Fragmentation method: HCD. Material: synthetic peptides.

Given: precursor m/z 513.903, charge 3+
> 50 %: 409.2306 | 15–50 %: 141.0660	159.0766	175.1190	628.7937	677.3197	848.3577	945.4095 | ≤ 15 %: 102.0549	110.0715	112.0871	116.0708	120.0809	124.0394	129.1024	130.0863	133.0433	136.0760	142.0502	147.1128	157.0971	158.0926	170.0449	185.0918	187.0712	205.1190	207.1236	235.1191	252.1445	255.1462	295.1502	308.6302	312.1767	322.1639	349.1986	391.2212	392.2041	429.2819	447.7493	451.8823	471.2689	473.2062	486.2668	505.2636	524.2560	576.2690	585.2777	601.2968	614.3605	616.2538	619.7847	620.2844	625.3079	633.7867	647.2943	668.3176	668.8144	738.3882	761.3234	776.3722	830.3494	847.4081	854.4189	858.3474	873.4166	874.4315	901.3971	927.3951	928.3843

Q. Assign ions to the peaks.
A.
y1: 175.12
y2: 312.18
y3: 409.23
y3++: 205.12
y4: 524.26
y5: 625.31
y6: 738.39
y7++: 447.75
y8++: 505.26
y9++: 585.28
y10++: 628.79
y11++: 677.32
y11+++: 451.88
b2: 187.07
y1-NH3: 158.09
y2-NH3: 295.15
y3-H2O: 391.22
y3-NH3: 392.20
y9-H2O++: 576.27
y10-H2O++: 619.78
y10-NH3++: 620.28
y11-H2O++: 668.32
a2: 159.08
int(PS-CO): 157.10
int(PS): 185.09
int(PH-CO): 207.12
int(PH): 235.12
int(DRLT): 486.27
int(PSC[+57.0215]DR): 616.25
immonium E: 102.05
immonium H: 110.07
immonium R-NH3: 112.09
immonium C(cam): 133.04
y11-H2O++ isotope: 668.81

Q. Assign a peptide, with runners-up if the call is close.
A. GEPSC[+57.0215]DRLTDPHR [very strong]